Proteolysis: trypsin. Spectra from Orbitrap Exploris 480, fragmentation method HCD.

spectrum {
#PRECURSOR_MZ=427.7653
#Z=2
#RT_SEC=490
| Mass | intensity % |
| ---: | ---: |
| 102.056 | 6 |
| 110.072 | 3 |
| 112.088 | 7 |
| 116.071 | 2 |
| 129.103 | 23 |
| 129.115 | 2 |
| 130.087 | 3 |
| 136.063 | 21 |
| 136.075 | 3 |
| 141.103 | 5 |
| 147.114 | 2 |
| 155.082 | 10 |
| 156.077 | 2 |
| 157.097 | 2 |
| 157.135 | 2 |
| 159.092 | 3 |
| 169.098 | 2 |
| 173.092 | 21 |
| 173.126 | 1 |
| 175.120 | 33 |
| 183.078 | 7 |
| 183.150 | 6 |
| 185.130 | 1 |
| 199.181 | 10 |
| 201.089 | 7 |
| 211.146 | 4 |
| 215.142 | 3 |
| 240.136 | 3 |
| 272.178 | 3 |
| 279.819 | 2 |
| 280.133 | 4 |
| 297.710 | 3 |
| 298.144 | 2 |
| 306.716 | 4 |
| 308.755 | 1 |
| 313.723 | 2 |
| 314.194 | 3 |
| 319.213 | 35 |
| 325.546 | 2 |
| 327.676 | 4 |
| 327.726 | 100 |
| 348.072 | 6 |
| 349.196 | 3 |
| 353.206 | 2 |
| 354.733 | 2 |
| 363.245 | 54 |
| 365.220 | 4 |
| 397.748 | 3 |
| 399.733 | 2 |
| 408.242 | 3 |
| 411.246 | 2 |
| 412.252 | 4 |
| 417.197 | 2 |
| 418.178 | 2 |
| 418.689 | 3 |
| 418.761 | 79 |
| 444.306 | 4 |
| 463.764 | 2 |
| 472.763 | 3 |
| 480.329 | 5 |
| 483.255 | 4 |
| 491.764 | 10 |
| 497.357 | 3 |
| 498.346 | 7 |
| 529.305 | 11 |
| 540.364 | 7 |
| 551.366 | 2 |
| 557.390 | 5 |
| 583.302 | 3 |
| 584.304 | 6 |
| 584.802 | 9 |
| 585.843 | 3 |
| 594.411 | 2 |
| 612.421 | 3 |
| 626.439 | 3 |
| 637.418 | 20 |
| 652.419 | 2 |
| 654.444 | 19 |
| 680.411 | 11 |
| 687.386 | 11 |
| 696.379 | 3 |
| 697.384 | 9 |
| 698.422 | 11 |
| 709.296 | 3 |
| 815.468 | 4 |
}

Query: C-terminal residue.
Arginine, R.

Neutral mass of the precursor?
First m/z − 1.00728, then × 2: 853.516 Da.

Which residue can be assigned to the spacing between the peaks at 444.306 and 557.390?
Subtraction gives 113.084, which matches the residue mass of leucine or isoleucine (L/I) (113.084).

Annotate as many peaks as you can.
175.120 = y1 | 444.306 = y3 | 557.390 = y4 | 654.444 = y5 | 327.726 = y5++ | 363.245 = y6++ | 201.089 = b2 | 298.144 = b3 | 680.411 = b6 | 314.194 = y2-NH3 | 540.364 = y4-NH3 | 637.418 = y5-NH3 | 319.213 = y5-NH3++ | 354.733 = y6-NH3++ | 183.078 = b2-H2O | 280.133 = b3-H2O | 102.056 = a1 | 173.092 = a2 | 652.419 = a6 | 418.761 = p-H2O++ | 141.103 = internal AP-CO | 169.098 = internal AP | 183.150 = internal PL-CO | 211.146 = internal PL | 480.329 = internal PLLR | 112.088 = imm(R-NH3) | 129.115 = imm(R)

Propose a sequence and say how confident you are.
1. EAPLLRR (high)